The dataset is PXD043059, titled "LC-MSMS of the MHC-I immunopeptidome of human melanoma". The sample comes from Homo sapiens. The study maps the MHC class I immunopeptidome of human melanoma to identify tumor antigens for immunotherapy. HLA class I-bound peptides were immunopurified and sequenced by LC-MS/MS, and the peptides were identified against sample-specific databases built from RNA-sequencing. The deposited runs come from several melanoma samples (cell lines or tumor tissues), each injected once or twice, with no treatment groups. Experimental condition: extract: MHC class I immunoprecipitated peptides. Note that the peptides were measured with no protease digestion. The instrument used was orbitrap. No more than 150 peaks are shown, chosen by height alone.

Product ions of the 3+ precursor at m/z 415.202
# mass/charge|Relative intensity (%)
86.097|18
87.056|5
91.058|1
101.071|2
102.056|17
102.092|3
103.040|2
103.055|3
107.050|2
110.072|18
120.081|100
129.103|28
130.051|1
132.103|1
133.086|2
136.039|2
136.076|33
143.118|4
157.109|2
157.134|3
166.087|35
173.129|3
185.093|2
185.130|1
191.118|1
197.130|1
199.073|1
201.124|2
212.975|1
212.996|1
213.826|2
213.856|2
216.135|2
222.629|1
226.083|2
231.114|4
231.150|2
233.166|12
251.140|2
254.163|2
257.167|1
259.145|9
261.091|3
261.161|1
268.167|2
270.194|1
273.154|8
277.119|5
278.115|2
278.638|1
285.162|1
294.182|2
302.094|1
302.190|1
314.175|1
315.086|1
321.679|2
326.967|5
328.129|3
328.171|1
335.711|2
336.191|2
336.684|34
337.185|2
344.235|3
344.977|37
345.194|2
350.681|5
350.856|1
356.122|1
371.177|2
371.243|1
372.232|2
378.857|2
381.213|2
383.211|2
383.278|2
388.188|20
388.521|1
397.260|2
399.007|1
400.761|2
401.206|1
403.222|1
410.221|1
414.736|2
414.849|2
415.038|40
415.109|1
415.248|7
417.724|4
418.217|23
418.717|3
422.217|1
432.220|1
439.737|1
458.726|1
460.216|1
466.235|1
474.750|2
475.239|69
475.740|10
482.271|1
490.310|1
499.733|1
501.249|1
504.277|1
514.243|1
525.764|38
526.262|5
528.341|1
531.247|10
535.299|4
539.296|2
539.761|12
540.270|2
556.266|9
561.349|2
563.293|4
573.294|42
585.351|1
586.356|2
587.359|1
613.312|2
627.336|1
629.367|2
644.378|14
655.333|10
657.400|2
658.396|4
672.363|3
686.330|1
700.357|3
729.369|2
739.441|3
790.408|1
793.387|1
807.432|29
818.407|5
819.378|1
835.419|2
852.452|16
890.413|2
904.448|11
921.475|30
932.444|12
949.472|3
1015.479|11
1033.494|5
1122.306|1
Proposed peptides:
1. RRMEVYNEF (0.99)
Formula: C54H82N16O16S
Explained intensity: 52%
Cleavages seen: 7 of 8
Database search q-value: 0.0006
Taxon: Homo sapiens
Order not shown by the fragments: none
Peaks accounted for: Imm-N (87.056); Imm-E (102.056); Imm-F (120.081); Imm-Y (136.076); b2 2+ (157.109); y1 (166.087); b3 2+ (222.629); ME internal (261.091); y2-H2O (277.119); YN internal (278.115); b4-NH3 2+ (278.638); b5-NH3 2+ (328.171); b5 2+ (336.684); b5 2+ isotope (337.185); b6 2+ (418.217); b6 2+ isotope (418.717); b7-H2O 2+ (466.235); b7 2+ (475.239); b7 2+ isotope (475.740); b8-NH3 2+ (531.247); b8 2+ (539.761); b4-NH3 (556.266); b4 (573.294); b5-NH3 (655.333); b5 (672.363); a6 (807.432); b6-NH3 (818.407); b6 (835.419); a7 (921.475); b7-NH3 (932.444); b7 (949.472)